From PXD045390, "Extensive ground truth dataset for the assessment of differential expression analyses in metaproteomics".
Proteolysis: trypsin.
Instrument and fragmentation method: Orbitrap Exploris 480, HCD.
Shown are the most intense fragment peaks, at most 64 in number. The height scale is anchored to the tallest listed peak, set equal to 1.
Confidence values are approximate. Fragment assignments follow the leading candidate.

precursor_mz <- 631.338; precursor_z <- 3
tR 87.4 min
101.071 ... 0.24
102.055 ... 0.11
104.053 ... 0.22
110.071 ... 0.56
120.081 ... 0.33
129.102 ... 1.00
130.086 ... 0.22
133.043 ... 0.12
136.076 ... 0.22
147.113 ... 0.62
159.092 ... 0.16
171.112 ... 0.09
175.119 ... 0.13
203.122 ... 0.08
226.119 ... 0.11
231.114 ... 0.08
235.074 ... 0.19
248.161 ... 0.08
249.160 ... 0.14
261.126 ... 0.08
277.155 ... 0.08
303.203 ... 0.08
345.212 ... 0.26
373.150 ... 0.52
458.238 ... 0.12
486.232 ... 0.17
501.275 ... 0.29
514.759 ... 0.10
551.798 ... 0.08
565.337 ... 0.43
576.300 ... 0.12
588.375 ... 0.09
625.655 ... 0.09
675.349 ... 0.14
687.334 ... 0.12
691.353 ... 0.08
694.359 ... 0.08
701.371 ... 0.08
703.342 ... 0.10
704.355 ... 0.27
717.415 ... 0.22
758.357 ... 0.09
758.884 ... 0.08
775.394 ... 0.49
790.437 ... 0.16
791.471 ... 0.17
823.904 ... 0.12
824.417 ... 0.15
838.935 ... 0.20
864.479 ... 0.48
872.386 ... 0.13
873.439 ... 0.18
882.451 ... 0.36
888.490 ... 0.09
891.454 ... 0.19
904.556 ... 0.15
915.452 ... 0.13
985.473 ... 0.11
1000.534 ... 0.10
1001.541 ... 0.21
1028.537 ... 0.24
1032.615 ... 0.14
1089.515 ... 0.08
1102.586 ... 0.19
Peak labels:
mz,ion
101.071,immonium Q
102.055,immonium E
110.071,immonium H
120.081,immonium F
129.102,y_1-H2O
130.086,y_1-NH3
147.113,y_1
303.203,y_3
501.275,y_9 2+
514.759,b_9 2+
551.798,y_10 2+
588.375,y_6
625.655,p-NH3 3+
701.371,y_13 2+
703.342,b_12 2+
717.415,y_7
823.904,b_15 2+
838.935,y_15 2+
864.479,y_8
873.439,b_16 2+
882.451,y_16 2+
891.454,b_8
1001.541,y_9
1102.586,y_10
Peptide candidates:
1. KSFQEAVTHFETLAGVK (prob. 99%)
Mods: none
Elemental formula: C86H134N22O26
Theoretical neutral mass: 1890.9840 Da
Bond coverage: 12 of 16
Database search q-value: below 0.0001
Measured neutral mass: 1890.992 Da
Order not fixed by the main ion series: F3-Q4, E5-V7, L13-A14